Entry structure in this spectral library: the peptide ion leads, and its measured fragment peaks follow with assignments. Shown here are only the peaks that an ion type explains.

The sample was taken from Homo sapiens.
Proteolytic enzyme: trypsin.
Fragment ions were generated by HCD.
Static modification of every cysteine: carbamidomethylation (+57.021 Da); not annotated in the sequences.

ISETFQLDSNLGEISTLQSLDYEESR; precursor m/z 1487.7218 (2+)
262.153 38 y2
377.186 10 internal-TFQ
391.194 20 y3
520.236 16 y4
683.303 64 y5
688.329 13 b6-H2O
706.349 19 b6
798.327 68 y6
911.414 16 y7
934.441 15 b8
998.451 63 y8
1126.501 45 y9
1239.592 18 y10
1248.631 37 b11
1340.648 18 y11
1427.679 100 y12
1540.753 20 y13
2156.003 14 y19
Certainty: 99%

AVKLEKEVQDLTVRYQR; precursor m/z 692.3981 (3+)
143.120 45 a2
171.115 14 b2
175.122 26 y1
228.174 10 internal-VK
299.212 13 b3
371.235 10 internal-KLE
394.287 17 b4-H2O
412.297 43 b4
466.246 8 y3
468.282 54 y7^2
541.341 23 b5
635.700 35 y15^3
639.363 16 y10^2
703.883 35 y11^2
704.386 37 y11^2 isotope
759.415 4 y12-NH3^2
767.930 58 y12^2
805.444 9 y6-NH3
823.454 4 y13-H2O^2
823.946 9 y13-NH3^2
832.455 72 y13^2
832.955 85 y13^2 isotope
888.997 100 y14^2
918.526 8 y7-NH3
935.550 13 y7
953.049 37 y15^2
1033.566 8 y8-NH3
1140.649 14 b10
Certainty: 99%

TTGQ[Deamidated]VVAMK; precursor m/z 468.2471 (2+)
129.102 3 y1-H2O
130.087 21 y1-NH3
147.113 5 y1
159.077 4 internal-TG
175.108 42 a2
185.093 4 b2-H2O
203.103 34 b2
242.115 2 b3-H2O
278.154 4 y2
349.191 12 y3
417.727 3 y8^2
448.259 9 y4
459.243 12 precursor-H2O^2
547.327 11 y5
676.375 7 y6
733.394 100 y7
834.445 9 y8
Certainty: 99%

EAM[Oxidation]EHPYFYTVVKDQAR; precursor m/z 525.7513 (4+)
120.080 25 immonium F
136.075 87 immonium Y
173.128 26 internal-TV-CO
175.118 26 y1
183.076 12 b2-H2O
201.123 13 internal-TV
233.128 30 internal-PY-CO
249.098 14 internal-EH-H2O
261.122 16 internal-PY
267.108 17 internal-EH
283.143 24 internal-YF-CO
300.657 11 y5-NH3^2
309.171 19 y5^2
311.139 12 internal-YF
330.111 15 b3-H2O
358.705 32 y6^2
374.213 49 y3
408.191 12 internal-PYF
408.239 19 y7^2
458.762 27 y8^2
489.240 71 y4
540.294 20 y9^2
596.212 18 b5-H2O
613.828 16 y10^2
617.334 100 y5
716.403 94 y6
743.887 20 y12^2
815.471 29 y7
856.330 15 b7-H2O
916.518 26 y8
1079.576 12 y9
1226.656 12 y10
Certainty: 99%